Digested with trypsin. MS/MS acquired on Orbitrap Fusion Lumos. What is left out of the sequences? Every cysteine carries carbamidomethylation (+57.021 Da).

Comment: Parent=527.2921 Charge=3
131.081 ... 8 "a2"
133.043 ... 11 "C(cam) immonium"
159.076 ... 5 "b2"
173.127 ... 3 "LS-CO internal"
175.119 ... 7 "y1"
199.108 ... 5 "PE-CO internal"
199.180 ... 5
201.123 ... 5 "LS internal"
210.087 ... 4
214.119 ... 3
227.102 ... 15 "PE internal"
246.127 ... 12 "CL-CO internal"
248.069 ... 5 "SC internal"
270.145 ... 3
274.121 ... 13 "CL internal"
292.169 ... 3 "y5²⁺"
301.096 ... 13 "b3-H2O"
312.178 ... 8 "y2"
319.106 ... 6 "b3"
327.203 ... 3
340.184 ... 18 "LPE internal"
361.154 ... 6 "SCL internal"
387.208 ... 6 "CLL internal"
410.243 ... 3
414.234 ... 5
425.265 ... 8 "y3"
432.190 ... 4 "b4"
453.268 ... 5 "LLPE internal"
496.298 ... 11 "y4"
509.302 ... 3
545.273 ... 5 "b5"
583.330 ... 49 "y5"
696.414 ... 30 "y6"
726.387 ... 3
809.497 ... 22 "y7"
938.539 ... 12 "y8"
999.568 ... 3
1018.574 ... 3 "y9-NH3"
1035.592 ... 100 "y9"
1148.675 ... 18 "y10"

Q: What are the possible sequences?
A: ASCLLPELLSALHR
How sure: 0.99